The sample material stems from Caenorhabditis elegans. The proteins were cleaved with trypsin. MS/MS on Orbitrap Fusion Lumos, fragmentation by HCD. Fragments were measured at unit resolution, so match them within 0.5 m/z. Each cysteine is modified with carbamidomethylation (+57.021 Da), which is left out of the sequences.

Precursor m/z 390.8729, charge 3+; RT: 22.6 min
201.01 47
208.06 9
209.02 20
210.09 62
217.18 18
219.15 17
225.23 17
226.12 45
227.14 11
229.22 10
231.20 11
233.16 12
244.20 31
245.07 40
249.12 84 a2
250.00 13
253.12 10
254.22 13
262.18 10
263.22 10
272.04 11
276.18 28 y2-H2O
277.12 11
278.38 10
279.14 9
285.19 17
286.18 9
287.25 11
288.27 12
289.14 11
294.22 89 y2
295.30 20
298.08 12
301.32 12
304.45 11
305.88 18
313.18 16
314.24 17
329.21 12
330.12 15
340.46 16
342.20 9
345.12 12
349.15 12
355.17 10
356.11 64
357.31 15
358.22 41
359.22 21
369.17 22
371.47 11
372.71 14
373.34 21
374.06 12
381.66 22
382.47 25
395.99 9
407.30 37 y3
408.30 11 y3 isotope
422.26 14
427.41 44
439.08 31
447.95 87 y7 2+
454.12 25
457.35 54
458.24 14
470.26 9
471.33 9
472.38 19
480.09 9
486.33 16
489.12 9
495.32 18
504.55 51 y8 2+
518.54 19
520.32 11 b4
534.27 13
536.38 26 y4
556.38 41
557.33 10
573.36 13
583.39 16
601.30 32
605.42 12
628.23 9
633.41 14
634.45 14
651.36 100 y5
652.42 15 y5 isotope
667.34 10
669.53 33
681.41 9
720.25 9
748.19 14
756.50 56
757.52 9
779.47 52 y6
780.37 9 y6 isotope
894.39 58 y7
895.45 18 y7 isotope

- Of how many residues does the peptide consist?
  Its length is 9 residues.

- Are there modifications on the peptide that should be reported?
  No.

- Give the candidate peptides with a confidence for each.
  YLDKDELFK, probability 0.99

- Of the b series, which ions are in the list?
  b4.

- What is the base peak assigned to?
  The ion at m/z 651.36 is y5, corresponding to the last 5 residues (DELFK), charge 1+.

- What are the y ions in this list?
  y2, y3, y4, y5, y6, y7 and y8.